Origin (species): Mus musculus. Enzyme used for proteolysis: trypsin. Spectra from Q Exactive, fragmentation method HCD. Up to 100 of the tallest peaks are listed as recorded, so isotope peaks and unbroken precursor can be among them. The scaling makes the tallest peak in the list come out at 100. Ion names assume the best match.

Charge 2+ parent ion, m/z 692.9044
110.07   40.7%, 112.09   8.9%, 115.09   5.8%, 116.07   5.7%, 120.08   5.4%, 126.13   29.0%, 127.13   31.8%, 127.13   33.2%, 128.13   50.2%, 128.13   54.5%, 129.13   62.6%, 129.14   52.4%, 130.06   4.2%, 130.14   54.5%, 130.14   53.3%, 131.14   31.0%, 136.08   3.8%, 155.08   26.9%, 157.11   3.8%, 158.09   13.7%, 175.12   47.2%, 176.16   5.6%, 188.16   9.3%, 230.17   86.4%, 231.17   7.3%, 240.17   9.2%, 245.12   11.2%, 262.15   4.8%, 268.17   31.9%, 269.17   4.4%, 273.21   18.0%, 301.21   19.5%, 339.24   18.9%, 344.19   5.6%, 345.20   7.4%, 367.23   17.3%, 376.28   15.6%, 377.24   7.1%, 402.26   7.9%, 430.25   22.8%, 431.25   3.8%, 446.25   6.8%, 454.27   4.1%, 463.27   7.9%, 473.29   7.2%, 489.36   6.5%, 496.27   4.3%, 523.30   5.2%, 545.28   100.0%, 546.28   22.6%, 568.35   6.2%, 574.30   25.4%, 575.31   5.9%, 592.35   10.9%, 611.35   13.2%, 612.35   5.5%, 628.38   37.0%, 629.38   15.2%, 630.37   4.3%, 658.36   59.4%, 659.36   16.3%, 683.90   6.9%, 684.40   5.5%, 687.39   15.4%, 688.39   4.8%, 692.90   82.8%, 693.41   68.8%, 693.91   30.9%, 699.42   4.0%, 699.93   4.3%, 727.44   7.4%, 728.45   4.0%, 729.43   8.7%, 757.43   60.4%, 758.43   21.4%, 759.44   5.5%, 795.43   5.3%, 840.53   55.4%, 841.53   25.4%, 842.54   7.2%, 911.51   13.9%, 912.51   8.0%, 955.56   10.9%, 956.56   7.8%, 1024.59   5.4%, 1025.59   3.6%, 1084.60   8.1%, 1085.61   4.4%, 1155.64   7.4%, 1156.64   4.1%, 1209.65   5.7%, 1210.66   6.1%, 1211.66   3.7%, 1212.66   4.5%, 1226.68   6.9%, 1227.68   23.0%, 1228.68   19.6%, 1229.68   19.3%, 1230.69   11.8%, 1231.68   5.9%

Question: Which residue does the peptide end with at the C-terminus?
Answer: R, that is, arginine.

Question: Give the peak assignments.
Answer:
| m/z | ion |
|---|---|
| 175.12 | y1 +R |
| 262.15 | y2 +S |
| 628.38 | y6 |
| 727.44 | y7 +V |
| 840.53 | y8 +L |
| 955.56 | y9 +D |
| 1084.60 | y10 +E |
| 301.21 | b1 +(tmt)-A |
| 430.25 | b2 +E |
| 545.28 | b3 +D |
| 658.36 | b4 +L |
| 757.43 | b5 +V |
| 911.51 | b7 +PG |
| 1024.59 | b8 +L |
| 157.11 | y1-H2O |
| 158.09 | y1-NH3 |
| 245.12 | y2-NH3 |
| 344.19 | y3-NH3 |
| 611.35 | y6-NH3 |
| 273.21 | a1 |
| 402.26 | a2 |
| 630.37 | a4 |
| 729.43 | a5 |
| 683.90 | precursor-H2O 2+ |
| 692.90 | precursor 2+ |
| 155.08 | internal PG |
| 268.17 | internal PGL |
| 367.23 | internal LVPG |
| 454.27 | internal PGLVS |
| 112.09 | imm(R-NH3) |
| 230.17 | tag ion |
| 126.13 | reporter ion |
| 127.13 | reporter ion |
| 127.13 | reporter ion |
| 128.13 | reporter ion |
| 128.13 | reporter ion |
| 129.13 | reporter ion |
| 129.14 | reporter ion |
| 130.14 | reporter ion |
| 130.14 | reporter ion |
| 131.14 | reporter ion |
| 231.17 | tag ion M+1 |
| 269.17 | internal PGL M+1 |
| 431.25 | b2 M+1 |
| 546.28 | b3 M+1 |
| 612.35 | y6-NH3 M+1 |
| 629.38 | y6 M+1 |
| 659.36 | b4 M+1 |
| 684.40 | precursor-H2O 2+ M+1 |
| 693.41 | precursor 2+ M+1 |
| 693.91 | precursor 2+ M+2 |
| 728.45 | y7 M+1 |
| 758.43 | b5 M+1 |
| 759.44 | b5 M+2 |
| 841.53 | y8 M+1 |
| 842.54 | y8 M+2 |
| 912.51 | b7 M+1 |
| 956.56 | y9 M+1 |
| 1025.59 | b8 M+1 |
| 1085.61 | y10 M+1 |

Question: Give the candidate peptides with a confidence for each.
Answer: (tmt)-AEDLVPGLVSR
Reliability: confident, 99%